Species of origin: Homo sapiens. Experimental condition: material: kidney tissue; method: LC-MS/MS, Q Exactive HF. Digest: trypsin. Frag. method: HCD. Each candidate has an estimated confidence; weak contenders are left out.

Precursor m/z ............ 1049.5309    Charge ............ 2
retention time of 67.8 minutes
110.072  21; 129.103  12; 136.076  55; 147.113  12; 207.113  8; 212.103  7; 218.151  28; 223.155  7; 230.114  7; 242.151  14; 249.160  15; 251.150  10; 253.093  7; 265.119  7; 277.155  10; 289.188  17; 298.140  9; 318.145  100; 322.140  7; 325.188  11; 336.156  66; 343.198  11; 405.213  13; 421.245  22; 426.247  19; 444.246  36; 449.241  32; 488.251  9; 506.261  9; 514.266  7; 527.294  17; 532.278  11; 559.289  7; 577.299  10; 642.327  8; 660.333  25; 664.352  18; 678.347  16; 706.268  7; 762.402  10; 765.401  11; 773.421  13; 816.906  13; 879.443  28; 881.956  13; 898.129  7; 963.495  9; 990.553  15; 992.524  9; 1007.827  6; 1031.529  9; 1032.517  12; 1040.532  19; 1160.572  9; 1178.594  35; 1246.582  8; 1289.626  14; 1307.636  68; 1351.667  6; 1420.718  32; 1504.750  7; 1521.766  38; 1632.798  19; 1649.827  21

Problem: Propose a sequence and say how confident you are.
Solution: ATYIQTIEEGINTHTHAAK, 99%

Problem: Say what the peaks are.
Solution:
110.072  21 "Imm-H"; 129.103  12 "y1-H2O"; 136.076  55 "Imm-Y"; 147.113  12 "y1"; 207.113  8 "unknown"; 212.103  7 "internal QT-H2O"; 218.151  28 "y2"; 223.155  7 "unknown"; 230.114  7 "internal QT"; 242.151  14 "internal IQ"; 249.160  15 "internal YI-CO"; 251.150  10 "unknown"; 253.093  7 "unknown"; 265.119  7 "internal TY"; 277.155  10 "internal YI"; 289.188  17 "y3"; 298.140  9 "unknown"; 318.145  100 "b3-H2O"; 322.140  7 "unknown"; 325.188  11 "internal IQT-H2O"; 336.156  66 "b3"; 343.198  11 "internal IQT"; 405.213  13 "internal YIQ"; 421.245  22 "a4"; 426.247  19 "y4"; 444.246  36 "unknown"; 449.241  32 "b4"; 488.251  9 "y9-NH3 2+"; 506.261  9 "internal TYIQ"; 514.266  7 "unknown"; 527.294  17 "y5"; 532.278  11 "unknown"; 559.289  7 "b5-H2O"; 577.299  10 "b5"; 642.327  8 "unknown"; 660.333  25 "b6-H2O"; 664.352  18 "y6"; 678.347  16 "b6"; 706.268  7 "unknown"; 762.402  10 "unknown"; 765.401  11 "y7"; 773.421  13 "b7-H2O"; 816.906  13 "y15-NH3 2+"; 879.443  28 "y8"; 881.956  13 "y16 2+"; 898.129  7 "unknown"; 963.495  9 "y17 2+"; 990.553  15 "unknown"; 992.524  9 "y9"; 1007.827  6 "unknown"; 1031.529  9 "unknown"; 1032.517  12 "y10-NH3"; 1040.532  19 "p-H2O 2+"; 1160.572  9 "y11-H2O"; 1178.594  35 "y11"; 1246.582  8 "unknown"; 1289.626  14 "y12-H2O"; 1307.636  68 "y12"; 1351.667  6 "unknown"; 1420.718  32 "y13"; 1504.750  7 "y14-NH3"; 1521.766  38 "y14"; 1632.798  19 "y15-NH3"; 1649.827  21 "y15"

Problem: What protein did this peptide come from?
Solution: Supervillin (SVIL, O95425), residues 1513 to 1531.

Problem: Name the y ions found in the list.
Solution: y1, y2, y3, y4, y5, y6, y7, y8, y9, y11, y12, y13, y14, y15, y16 and y17.

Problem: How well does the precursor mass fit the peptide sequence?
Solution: The theoretical m/z is 1049.5318, which gives an error of -0.9 ppm.

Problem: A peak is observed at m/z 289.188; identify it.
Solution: Ion: y3. m/z: 289.188. Corresponds to the last 3 residues (AAK), charge 1+.